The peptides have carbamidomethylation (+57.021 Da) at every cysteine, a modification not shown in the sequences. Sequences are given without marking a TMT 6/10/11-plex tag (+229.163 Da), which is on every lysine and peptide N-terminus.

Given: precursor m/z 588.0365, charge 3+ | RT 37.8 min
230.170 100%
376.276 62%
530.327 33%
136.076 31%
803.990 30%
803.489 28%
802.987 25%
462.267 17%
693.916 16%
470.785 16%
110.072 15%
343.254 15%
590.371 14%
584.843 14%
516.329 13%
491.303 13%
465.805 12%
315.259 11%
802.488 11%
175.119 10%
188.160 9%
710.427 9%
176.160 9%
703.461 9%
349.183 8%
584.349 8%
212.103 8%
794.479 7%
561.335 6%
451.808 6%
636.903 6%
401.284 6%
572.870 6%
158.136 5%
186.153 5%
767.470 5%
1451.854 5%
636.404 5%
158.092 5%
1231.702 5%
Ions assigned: whole tag 230.170; y1 376.276; b5^2+ 530.327; b8^2+ 693.916; b1 343.254; y3 590.371; y2 491.303; b4^2+ 465.805; a1 315.259; y8^2+ 710.427; y4 703.461; b7^2+ 13C 636.903; b3^2+ 401.284; b7^2+ 636.404
Top candidate: LTKEEIVDK [near certain]
Elemental formula: C71[13C]12H143N14[15N]3O23
Explained intensity: 50%
Protein: Calumenin (Calu, O35887)
Residues: 285-293
Organism: Mus musculus
Stretches of unproven order: T2-K3

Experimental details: Taxon: Mus musculus. Sample details: strain: C57BL/6 background; material: tibialis anterior muscle; health: mixed: healthy and Duchenne muscular dystrophy models; multiplexed genotypes: wild type, mdx, mdx52 (3 mice each); fraction: IEF fraction 65. Peptides were produced with trypsin as the protease. Which instrument and fragmentation? Q Exactive and HCD.